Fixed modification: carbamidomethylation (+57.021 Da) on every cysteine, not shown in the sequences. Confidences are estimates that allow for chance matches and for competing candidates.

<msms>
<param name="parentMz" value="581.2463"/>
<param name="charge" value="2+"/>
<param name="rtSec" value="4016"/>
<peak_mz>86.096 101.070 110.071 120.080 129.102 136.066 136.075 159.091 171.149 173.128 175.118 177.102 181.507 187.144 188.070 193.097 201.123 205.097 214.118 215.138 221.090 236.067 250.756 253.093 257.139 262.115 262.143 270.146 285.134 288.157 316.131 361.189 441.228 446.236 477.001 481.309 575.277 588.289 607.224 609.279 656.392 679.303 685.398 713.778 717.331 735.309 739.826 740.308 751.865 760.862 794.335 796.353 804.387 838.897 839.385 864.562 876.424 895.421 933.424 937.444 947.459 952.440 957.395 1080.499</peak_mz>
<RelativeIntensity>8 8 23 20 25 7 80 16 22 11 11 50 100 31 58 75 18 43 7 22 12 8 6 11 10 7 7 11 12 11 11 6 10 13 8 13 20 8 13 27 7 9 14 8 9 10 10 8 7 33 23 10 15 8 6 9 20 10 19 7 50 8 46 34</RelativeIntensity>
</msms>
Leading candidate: GFYDKDSSGW
Estimated probability: 80%
Marked peaks:
mz,ion
120.08,Imm-F
136.08,Imm-Y
159.09,Imm-W
177.10,a(2)
205.10,b(2)
262.12,y(2)
679.30,y(6)
794.34,y(7)
957.40,b(9)

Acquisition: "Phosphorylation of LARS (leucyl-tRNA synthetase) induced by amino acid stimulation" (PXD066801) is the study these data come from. The specimen is from Homo sapiens. The sample: strain: HEK293T; material: cells; genotype: overexpression of FLAG-tagged LARS; extract: anti-FLAG affinity purification, in-gel digest of LARS band. Digested with trypsin. The mass spectrometer was Orbitrap Eclipse.